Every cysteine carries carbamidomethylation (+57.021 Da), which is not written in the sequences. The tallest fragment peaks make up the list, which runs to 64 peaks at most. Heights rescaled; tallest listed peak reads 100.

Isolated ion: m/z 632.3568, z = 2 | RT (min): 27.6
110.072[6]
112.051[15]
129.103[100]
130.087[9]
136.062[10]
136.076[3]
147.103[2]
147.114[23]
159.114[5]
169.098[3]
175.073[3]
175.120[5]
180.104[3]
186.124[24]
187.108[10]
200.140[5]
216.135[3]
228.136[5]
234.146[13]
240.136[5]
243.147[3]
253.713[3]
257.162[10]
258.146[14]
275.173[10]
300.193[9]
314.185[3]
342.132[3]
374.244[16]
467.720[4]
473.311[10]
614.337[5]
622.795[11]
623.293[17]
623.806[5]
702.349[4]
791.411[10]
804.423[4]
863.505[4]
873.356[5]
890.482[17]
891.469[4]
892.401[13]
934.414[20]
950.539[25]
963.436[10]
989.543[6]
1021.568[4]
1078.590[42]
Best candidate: GKGASGSFVVVQK (prob. 99%)
Modifications: none
Theoretical neutral mass: 1262.6983 Da
Intensity explained: 63%
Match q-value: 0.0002
From protein: Heterochromatin protein 1-binding protein 3 (Hp1bp3, Q3TEA8)
Location: 223-235
Taxon: Mus musculus
Measured neutral mass: 1262.699 Da
Order not fixed by the main ion series: G1-K2, G6-V9
Peak assignments: y1-H2O (129.103), y11 (1078.590), y9 (950.539), b2 (186.124), y1 (147.114), b10 (890.482), y3 (374.244), y2-NH3 (258.146), y4 (473.311), y2 (275.173), b9 (791.411), y2-H2O (257.162), y1-NH3 (130.087), b11 (989.543), VQ-CO internal (200.140), VQ internal (228.136), y8 (863.505), y10 (1021.568), b4 (314.185), b3 (243.147), b2-NH3 (169.098)

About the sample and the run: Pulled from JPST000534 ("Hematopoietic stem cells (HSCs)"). The material is from Mus musculus. Experimental condition: material: hematopoietic stem cells. Enzymatic digestion was performed using trypsin. These spectra were measured on Orbitrap Fusion Lumos.